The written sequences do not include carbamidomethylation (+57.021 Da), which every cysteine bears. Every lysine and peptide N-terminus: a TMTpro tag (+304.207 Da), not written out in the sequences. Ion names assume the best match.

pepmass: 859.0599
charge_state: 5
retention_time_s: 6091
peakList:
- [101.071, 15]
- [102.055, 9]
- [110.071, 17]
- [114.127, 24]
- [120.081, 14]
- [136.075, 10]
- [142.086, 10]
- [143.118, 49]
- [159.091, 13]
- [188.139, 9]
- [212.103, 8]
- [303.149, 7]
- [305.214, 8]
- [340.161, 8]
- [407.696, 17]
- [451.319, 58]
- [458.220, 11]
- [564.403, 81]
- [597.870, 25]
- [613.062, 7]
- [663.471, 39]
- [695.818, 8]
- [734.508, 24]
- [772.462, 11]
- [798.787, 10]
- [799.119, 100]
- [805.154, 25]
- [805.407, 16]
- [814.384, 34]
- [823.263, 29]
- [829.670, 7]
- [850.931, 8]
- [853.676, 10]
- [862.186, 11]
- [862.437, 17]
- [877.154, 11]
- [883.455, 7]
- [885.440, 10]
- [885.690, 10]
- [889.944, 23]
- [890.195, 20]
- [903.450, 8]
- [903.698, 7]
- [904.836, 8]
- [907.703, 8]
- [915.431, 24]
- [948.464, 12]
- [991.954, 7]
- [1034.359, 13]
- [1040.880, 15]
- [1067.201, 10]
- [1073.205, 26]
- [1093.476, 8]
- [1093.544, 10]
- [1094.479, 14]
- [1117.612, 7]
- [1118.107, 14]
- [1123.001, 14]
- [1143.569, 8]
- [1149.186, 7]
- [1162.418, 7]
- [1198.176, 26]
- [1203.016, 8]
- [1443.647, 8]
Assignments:
y1: 451.319
y2: 564.403
y3: 663.471
y4: 734.508
y13²⁺: 948.464
b5²⁺: 597.870
b8³⁺: 613.062
b12²⁺: 1198.176
b12³⁺: 799.119
b14³⁺: 877.154
b18³⁺: 1073.205
b20³⁺: 1143.569
internal PN: 212.103
internal PNQ: 340.161
internal PHTY(ph)ED: 823.263
imm Q: 101.071
imm E: 102.055
imm H: 110.071
imm Y: 136.075
cleaved tag: 305.214
Plausible peptides:
- SEQLKPLKTY(ph)VDPHTY(ph)EDPNQAVLK selected as M+1: 70%
- SEQLKPLKT(ph)YVDPHTY(ph)EDPNQAVLK selected as M+1: 15%
- anything else: 15%
From protein: Ephrin type-A receptor 2 (EPHA2, P29317)
Location: 579-603
Observed mass: 4290.263 Da (M+1 peak)

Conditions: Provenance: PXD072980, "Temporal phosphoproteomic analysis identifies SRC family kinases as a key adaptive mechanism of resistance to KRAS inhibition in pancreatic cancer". Species sampled: Homo sapiens. Recorded for this sample: strain: Panc 04.03; material: pancreatic cancer cells. Protein cleavage by trypsin. The peptide ions were fragmented by HCD; the mass spectrometer was Orbitrap Exploris 480.